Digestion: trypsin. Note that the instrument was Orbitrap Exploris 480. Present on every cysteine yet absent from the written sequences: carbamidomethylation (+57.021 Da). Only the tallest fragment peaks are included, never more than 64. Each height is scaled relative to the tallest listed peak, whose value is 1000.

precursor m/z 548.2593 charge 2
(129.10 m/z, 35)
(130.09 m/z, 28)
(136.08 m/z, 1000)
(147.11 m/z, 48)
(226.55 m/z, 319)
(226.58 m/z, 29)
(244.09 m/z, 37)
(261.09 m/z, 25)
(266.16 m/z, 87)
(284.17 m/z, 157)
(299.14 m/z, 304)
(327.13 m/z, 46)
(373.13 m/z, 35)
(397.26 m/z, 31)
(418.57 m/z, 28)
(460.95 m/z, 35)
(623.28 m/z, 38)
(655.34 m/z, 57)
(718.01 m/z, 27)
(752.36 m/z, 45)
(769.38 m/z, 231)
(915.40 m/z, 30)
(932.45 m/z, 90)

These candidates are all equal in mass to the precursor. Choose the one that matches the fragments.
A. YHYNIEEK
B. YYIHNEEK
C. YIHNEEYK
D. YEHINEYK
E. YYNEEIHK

E, that is, YYNEEIHK.

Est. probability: 99%
Matched peaks:
  136.08 imm(Y)
  299.14 a2
  769.38 y6
  284.17 y2
  932.45 y7
  266.16 y2-H2O
  655.34 y5
  147.11 y1
  327.13 b2
  752.36 y6-NH3
  244.09 int. NE
  129.10 y1-H2O
  373.13 int. NEE
  397.26 y3
  915.40 y7-NH3
  130.09 y1-NH3